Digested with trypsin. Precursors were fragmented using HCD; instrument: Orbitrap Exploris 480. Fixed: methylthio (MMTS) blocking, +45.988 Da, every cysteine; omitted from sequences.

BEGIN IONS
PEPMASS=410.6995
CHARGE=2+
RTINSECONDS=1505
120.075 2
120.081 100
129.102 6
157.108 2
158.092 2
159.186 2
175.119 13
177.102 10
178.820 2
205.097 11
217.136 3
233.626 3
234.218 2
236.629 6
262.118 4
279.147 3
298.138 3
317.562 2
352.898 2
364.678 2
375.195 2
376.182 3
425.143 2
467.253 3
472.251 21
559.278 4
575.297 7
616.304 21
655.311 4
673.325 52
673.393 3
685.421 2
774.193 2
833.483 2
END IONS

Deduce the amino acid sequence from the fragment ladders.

Precursor m/z 410.6995, charge 2+, neutral mass 819.384 Da.

y series from the C-terminal end, starting value H2O + H+ (19.018):
y1 175.119: +156.101 = R
y3 375.195: +200.076 = a gap (could be A + E, in either order)
y4 472.251: +97.056 = P
y5 559.278: +87.027 = S
y6 616.304: +57.026 = G
y7 673.325: +57.021 = G
Gap from the last y ion to MH+: 147.07 = F

b-ion series, N-terminus onward, starting at 1.007 (a proton):
b2 205.097: +204.090 = a gap (could be F + G, in either order)
b3 262.118: +57.021 = G

That gives FGGSP(200.076 Da)R; these steps do not settle the rest.

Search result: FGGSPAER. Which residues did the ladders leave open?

200.076: AE, 200.080 by calculation
Calculated mass 819.388 Da; observed 819.384 Da.

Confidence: 99%
Peaks accounted for: F immonium 120.081, y1-H2O 157.108, y1-NH3 158.092, y1 175.119, a2 177.102, b2 205.097, y4²⁺ 236.629, b3 262.118, int(PAE) 298.138, y3 375.195, y4 472.251, y5 559.278, y6 616.304, y7-H2O 655.311, y7 673.325